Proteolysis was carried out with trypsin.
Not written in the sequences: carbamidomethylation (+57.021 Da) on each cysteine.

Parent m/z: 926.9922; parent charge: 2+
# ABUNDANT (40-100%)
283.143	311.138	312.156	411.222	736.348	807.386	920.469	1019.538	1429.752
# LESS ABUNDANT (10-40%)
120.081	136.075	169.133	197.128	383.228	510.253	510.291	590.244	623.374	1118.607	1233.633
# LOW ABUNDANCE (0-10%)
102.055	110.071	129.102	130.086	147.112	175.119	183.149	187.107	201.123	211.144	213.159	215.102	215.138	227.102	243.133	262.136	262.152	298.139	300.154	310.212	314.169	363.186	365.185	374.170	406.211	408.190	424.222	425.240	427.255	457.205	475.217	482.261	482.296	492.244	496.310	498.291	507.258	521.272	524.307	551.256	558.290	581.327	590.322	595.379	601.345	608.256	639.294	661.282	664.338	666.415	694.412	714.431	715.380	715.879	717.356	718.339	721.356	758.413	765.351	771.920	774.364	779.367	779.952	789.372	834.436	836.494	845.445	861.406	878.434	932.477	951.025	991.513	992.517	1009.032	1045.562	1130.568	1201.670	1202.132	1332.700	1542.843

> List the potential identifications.
FYLPVDVVIAPEFTDK
Reliability: 99%

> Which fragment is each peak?
102.055: immonium E | 120.081: immonium F | 129.102: y1-H2O | 130.086: y1-NH3 | 136.075: immonium Y | 147.112: y1 | 169.133: int(PV-CO) | 183.149: int(LP-CO) | 187.107: int(VD-CO) | 197.128: int(PV) | 211.144: int(LP) | 213.159: int(VI) | 215.102: int(VD) | 227.102: int(PE) | 262.136: y2 | 283.143: a2 | 298.139: int(APE) | 310.212: int(LPV) | 311.138: b2 | 312.156: int(PVD) | 314.169: int(VDV) | 363.186: y3 | 374.170: int(PEF) | 406.211: b3-H2O | 411.222: int(PVDV) | 424.222: b3 | 425.240: int(LPVD) | 427.255: int(DVVI) | 475.217: int(PEFT) | 492.244: y4-H2O | 510.253: y4 | 510.291: int(PVDVV) | 521.272: b4 | 590.244: int(PEFTD) | 623.374: int(PVDVVI) | 639.294: y5 | 715.380: y13++ | 715.879: y13++ isotope | 717.356: b6-H2O | 718.339: y6-H2O | 736.348: y6 | 771.920: y14++ | 789.372: y7-H2O | 807.386: y7 | 834.436: b7 | 920.469: y8 | 1019.538: y9 | 1118.607: y10 | 1233.633: y11 | 1332.700: y12 | 1429.752: y13 | 1542.843: y14

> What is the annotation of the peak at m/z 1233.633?
m/z: 1233.633 | Ion: y11 | Description: the last 11 residues (DVVIAPEFTDK), charge 1+

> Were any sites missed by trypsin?
Count: 0.